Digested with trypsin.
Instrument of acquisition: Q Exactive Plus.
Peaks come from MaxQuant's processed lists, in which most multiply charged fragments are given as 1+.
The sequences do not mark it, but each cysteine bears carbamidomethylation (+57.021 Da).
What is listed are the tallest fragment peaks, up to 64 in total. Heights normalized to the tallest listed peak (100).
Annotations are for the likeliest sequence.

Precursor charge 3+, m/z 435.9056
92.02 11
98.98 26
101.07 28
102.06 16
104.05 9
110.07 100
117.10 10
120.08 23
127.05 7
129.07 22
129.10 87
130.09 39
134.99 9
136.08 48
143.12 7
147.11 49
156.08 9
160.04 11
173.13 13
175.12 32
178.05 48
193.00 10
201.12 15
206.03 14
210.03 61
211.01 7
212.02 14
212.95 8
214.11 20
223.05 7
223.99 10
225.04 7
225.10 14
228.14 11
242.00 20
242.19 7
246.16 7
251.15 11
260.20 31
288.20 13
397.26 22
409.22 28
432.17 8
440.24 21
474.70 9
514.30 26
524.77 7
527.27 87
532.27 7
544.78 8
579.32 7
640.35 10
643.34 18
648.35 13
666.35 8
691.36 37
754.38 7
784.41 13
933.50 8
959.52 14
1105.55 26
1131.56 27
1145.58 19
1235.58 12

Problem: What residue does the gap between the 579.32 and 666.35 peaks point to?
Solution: The difference is 87.03, which corresponds to serine (S), residue mass 87.03.

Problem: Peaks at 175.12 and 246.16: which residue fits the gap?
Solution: It works out to 71.04, which fits alanine (A) (residue mass 71.04).

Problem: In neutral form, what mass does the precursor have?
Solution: 1304.695 Da, from (m/z − 1.00728) × 3.

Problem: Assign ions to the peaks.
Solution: 110.07 [imm H], 175.12 [y1], 225.10 [b2], 246.16 [y2], 409.22 [b4], 440.24 [y4], 527.27 [y5], 579.32 [b6], 640.35 [y6], 648.35 [b7-H2O], 666.35 [b7], 784.41 [y8]

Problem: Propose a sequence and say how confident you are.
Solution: HSLAIGSISGHAR
Confidence: 0.99

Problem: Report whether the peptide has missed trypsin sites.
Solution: None were missed.

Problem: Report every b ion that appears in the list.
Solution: b2, b4, b6 and b7.

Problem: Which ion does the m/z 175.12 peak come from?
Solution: Identity of m/z 175.12: y1 - the last residue (R), charge 1+.

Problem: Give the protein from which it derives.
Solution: Arginase-1 (ARG1, P05089), residues 101 to 113.